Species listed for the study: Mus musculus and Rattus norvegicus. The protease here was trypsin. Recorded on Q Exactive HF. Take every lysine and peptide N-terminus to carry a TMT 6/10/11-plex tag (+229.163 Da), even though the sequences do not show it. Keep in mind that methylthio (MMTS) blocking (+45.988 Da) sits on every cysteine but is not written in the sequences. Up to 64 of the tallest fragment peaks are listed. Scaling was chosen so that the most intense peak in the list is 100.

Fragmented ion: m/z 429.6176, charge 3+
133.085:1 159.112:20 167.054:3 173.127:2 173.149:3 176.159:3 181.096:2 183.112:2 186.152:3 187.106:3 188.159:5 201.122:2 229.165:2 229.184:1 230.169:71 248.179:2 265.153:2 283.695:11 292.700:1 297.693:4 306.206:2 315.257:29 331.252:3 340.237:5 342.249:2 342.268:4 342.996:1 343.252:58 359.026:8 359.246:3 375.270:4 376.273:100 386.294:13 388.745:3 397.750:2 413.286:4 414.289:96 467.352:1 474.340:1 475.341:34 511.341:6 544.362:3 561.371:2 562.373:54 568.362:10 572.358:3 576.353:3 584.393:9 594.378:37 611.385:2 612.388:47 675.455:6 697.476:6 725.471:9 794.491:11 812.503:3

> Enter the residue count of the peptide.
Its length is 8 residues.

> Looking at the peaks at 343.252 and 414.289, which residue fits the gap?
That is a gap of 71.037, so it matches alanine (A) (residue mass 71.037).

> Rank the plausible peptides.
LAPTLSVK [99%]

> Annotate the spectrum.
376.273 [y1] | 414.289 [b2] | 230.169 [intact tag] | 343.252 [b1] | 562.373 [y3] | 612.388 [b4] | 594.378 [b4-18] | 475.341 [y2] | 315.257 [a1] | 159.112 [int(SV-28)] | 386.294 [a2] | 794.491 [b6-18] | 584.393 [a4] | 725.471 [b5] | 511.341 [b3] | 697.476 [a5] | 675.455 [y4] | 544.362 [y3-18] | 812.503 [b6] | 359.246 [y1-17] | 187.106 [int(SV)] | 183.112 [int(LS-18)] | 201.122 [int(LS)] | 173.127 [int(LS-28)]

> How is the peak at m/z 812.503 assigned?
That's b6 at m/z 812.503, in other words the first 6 residues (LAPTLS), charge 1+.

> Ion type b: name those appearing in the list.
b1, b2, b3, b4, b5 and b6.

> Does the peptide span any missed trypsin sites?
No missed cleavages.